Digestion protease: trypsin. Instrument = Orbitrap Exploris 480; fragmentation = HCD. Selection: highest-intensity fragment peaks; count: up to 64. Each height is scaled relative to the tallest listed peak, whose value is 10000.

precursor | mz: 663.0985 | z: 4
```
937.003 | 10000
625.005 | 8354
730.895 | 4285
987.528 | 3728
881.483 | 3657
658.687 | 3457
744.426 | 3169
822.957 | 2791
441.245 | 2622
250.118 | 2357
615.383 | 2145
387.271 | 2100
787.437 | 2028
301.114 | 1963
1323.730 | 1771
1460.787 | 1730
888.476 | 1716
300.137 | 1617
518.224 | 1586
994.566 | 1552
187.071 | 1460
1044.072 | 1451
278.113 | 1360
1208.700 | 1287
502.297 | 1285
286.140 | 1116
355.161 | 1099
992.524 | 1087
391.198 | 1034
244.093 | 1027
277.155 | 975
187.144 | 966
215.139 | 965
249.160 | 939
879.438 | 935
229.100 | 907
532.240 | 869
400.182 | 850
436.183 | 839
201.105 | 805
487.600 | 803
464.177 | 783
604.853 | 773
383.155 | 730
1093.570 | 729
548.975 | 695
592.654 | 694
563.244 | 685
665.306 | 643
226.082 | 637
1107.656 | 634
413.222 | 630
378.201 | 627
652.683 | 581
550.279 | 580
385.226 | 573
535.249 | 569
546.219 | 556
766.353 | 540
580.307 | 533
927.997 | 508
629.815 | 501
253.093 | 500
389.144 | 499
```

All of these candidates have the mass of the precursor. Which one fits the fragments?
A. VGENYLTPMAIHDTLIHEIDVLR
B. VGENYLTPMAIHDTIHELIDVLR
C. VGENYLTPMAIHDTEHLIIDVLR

A - VGENYLTPMAIHDTLIHEIDVLR.

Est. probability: 0.99
Assigned peaks: 187.071 internal-GE | 187.144 internal-LT-CO | 201.105 internal-PM-CO | 215.139 internal-LT | 226.082 internal-EN-H2O | 229.100 internal-PM | 244.093 internal-EN | 249.160 internal-YL-CO | 250.118 internal-NY-CO | 253.093 internal-HD | 277.155 internal-YL | 278.113 internal-NY | 286.140 b3 | 300.137 internal-PMA | 301.114 internal-GEN | 378.201 internal-YLT | 383.155 b4-NH3 | 387.271 y3 | 391.198 internal-NYL | 400.182 b4 | 413.222 internal-PMAI | 441.245 y7²⁺ | 464.177 internal-GENY | 487.600 y12³⁺ | 502.297 y4 | 535.249 a5 | 546.219 b5-NH3 | 548.975 y14³⁺ | 550.279 internal-PMAIH | 563.244 b5 | 592.654 y15³⁺ | 604.853 y10²⁺ | 615.383 y5 | 625.005 y16³⁺ | 658.687 y17³⁺ | 665.306 internal-PMAIHD | 730.895 y12²⁺ | 744.426 y6 | 787.437 y13²⁺ | 822.957 y14²⁺ | 881.483 y7 | 888.476 y15²⁺ | 927.997 y16-H2O²⁺ | 937.003 y16²⁺ | 987.528 y17²⁺ | 994.566 y8 | 1044.072 y18²⁺ | 1107.656 y9 | 1208.700 y10 | 1323.730 y11 | 1460.787 y12